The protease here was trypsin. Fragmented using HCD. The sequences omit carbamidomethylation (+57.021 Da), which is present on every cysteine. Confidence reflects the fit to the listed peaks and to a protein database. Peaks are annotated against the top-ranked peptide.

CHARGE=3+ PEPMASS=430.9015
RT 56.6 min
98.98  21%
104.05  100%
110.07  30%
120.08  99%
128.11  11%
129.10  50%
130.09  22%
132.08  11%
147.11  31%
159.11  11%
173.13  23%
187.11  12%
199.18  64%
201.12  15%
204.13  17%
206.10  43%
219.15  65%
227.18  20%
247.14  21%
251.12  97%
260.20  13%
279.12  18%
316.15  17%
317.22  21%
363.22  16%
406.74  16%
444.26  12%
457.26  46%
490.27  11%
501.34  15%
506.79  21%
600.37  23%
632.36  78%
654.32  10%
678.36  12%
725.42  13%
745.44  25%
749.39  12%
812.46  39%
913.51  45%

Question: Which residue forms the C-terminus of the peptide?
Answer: K, that is, lysine.

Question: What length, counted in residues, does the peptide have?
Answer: Length: 11 residues.

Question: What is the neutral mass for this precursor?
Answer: A neutral mass of 1289.683 Da follows from (m/z − 1.00728) × 3.

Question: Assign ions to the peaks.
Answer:
104.05: imm(M)
110.07: imm(H)
120.08: imm(F)
129.10: y1-H2O
130.09: y1-NH3
147.11: y1
173.13: int. VT-CO
201.12: int. VT
219.15: int. FV-CO
247.14: int. FV
251.12: a2
260.20: y2
279.12: b2
363.22: y6++
406.74: y7++
457.26: y8++
501.34: y4
506.79: y9++
725.42: y6
812.46: y7
913.51: y8

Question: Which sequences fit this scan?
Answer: MFVTSSHLQLK
Conf.: 99%

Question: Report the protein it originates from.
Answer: Nucleolar pre-ribosomal-associated protein 1 (URB1, O60287), residues 644 to 654.

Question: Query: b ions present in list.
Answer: b2.

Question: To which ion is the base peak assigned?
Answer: The peak at m/z 104.05 is assigned to imm(M), which represents the immonium ion of methionine.